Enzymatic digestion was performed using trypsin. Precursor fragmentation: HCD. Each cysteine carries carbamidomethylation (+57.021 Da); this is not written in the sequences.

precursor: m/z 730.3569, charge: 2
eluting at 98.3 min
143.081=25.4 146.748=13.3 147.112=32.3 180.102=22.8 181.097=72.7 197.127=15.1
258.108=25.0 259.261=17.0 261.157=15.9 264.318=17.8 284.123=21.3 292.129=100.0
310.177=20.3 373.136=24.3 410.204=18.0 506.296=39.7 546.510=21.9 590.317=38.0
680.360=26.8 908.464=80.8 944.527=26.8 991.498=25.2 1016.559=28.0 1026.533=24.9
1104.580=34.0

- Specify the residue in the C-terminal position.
  Lysine, i.e. K.

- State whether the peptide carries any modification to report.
  Yes, the peptide is modified: oxidation on M4.

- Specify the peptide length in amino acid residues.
  Peptide length = 12 residues.

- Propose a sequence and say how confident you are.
  YQLM[Oxidation]DLSSPVYK (90%)

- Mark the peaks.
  {"y1": 147.112, "b2": 292.129, "y2": 310.177, "y4": 506.296, "y6": 680.360, "y8": 908.464}

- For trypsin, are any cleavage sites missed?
  No missed sites.

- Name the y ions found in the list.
  y1, y2, y4, y6 and y8.

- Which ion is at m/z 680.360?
  For m/z 680.360, the assignment is y6: the last 6 residues (SSPVYK), charge 1+.

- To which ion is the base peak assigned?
  m/z 292.129: b2, the first 2 residues (YQ), charge 1+.